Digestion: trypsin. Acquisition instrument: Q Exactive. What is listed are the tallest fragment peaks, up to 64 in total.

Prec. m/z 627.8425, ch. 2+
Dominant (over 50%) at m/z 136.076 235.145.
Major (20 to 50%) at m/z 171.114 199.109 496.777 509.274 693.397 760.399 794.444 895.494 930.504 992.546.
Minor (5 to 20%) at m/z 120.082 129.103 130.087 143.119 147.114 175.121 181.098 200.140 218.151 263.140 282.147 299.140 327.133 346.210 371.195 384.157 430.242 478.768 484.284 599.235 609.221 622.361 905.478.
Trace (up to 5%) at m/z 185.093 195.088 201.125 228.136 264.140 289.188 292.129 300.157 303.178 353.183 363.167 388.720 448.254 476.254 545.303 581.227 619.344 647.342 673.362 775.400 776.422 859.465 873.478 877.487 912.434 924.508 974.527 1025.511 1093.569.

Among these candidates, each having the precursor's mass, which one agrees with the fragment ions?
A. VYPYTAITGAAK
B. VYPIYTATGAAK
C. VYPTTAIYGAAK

Answer: C

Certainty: almost certain, 99%
Interpreted peaks:
m/z 136.076: immonium Y
m/z 235.145: a2
m/z 794.444: y8
m/z 992.546: y10
m/z 895.494: y9
m/z 509.274: y5
m/z 171.114: internal-PT-CO
m/z 693.397: y7
m/z 199.109: internal-PT
m/z 496.777: y10^2+
m/z 622.361: y6
m/z 346.210: y4
m/z 129.103: y1-H2O
m/z 371.195: internal-PTTA
m/z 147.114: y1
m/z 282.147: internal-PTT-H2O
m/z 181.098: internal-PT-H2O
m/z 263.140: b2
m/z 218.151: y2
m/z 130.087: y1-NH3
m/z 200.140: y2-H2O
m/z 201.125: y2-NH3
m/z 877.487: y9-H2O
m/z 300.157: internal-PTT
m/z 388.720: y8-H2O^2+
m/z 974.527: y10-H2O
m/z 647.342: internal-PTTAIY
m/z 289.188: y3
m/z 292.129: internal-YGA
m/z 448.254: y9^2+
m/z 363.167: internal-YGAA